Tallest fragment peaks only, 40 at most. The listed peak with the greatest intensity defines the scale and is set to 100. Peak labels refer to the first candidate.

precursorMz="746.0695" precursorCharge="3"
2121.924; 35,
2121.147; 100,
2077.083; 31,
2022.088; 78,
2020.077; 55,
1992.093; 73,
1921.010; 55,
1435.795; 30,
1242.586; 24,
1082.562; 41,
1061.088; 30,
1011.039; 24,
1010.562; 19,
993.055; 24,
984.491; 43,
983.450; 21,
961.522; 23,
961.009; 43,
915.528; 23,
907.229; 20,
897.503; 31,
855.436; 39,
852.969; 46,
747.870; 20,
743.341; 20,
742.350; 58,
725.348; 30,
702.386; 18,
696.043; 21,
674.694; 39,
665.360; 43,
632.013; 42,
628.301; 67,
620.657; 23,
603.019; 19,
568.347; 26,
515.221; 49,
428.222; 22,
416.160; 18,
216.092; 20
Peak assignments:
b_3+ +HDY: 416.160
b_4+ +V: 515.221
b_5+ +L: 628.301
b_6+ +N: 742.350
b_7+ +I: 855.436
b_7++: 428.222
b_9+ +QV: 1082.562
b_12+ +KPK: 1435.795
b_15++ +PTA: 852.969
b_17+ +SE: 1921.010
b_17++: 961.009
b_18+ +V: 2020.077
b_18++: 1010.562
b_19+ +T: 2121.147
b_19++: 1061.088
a_18+: 1992.093
ID: HDYVLNIQVKPKPTASEVTP (confidence 0.99)
Mods: none | Elemental formula: C101H162N26O31 | Monoisotopic mass: 2235.1899 Da | Bonds covered: 11 of 19 | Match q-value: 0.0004 | From protein: Carbonic anhydrase 5B, mitochondrial (Ca5b, Q9QZA0) | Position in protein: 298-317 | Organism: Mus musculus | Observed mass: 2235.187 Da | Order not shown by the fragments: H1-Y3, Q8-V9, K10-K12, P13-A15, S16-E17

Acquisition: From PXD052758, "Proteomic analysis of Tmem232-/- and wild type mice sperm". The sample was sourced from Mus musculus. Sample details: material: sperm from caudal epididymis; time: 8 weeks old; multiplexed genotypes: Tmem232 knockout and wild type. The digest was prepared with trypsin. The instrument used was timsTOF Pro. Fragment peaks have been charge-reduced to 1+ wherever their charge could be determined.